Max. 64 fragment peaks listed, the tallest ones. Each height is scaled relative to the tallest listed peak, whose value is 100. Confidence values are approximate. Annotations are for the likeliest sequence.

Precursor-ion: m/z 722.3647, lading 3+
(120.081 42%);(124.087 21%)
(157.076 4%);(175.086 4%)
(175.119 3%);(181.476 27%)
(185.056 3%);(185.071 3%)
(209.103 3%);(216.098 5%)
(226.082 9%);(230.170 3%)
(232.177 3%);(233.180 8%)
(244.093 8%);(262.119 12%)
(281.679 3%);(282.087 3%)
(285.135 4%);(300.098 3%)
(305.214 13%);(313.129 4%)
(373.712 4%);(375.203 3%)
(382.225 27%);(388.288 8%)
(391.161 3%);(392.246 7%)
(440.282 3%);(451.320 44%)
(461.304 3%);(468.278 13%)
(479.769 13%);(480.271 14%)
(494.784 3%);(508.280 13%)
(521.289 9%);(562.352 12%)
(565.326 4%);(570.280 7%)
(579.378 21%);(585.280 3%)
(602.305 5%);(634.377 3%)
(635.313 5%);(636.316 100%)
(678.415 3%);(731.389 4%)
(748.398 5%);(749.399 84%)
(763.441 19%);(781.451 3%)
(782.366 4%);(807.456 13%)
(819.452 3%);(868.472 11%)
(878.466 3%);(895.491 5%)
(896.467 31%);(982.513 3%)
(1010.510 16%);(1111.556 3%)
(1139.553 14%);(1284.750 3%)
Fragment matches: y(1) at 451.32; y(2) at 579.38; y(3) at 781.45; y(4) at 895.49; y(7)^2+ at 635.31; b(1) at 392.25; b(2) at 521.29; b(3) at 636.32; b(4) at 749.40; b(5) at 896.47; b(6) at 1010.51; b(7) at 1139.55; y(2)-17 at 562.35; y(2)-17^2+ at 281.68; y(3)-18 at 763.44; b(4)-18 at 731.39; a(5) at 868.47; a(6) at 982.51; a(7) at 1111.56; NE-28 internal at 216.10; NE-18 internal at 226.08; NE internal at 244.09; FN internal at 262.12; LFN internal at 375.20; FNE internal at 391.16; Imm-F at 120.08; cleaved tag at 305.21
Suggested sequence: [TMTpro]-SEDLFNEMNW[Oxidation]QK[TMTpro] (more likely than not, 75%); alternatively [TMTpro]-SEDLFNEM[Oxidation]NWQK[TMTpro] (less likely, 25%)
Same sequence; the site is what is uncertain.
Observed mass: 2164.072 Da

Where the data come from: Organisms in this study: Homo sapiens and Mus musculus. Conditions of this sample: run type: fraction series; material: hippocampus; tmt channels: wild type and Crbn knockout mice (4 each); fraction: 7. Protease for the digest: trypsin. Setup: Orbitrap Eclipse, HCD.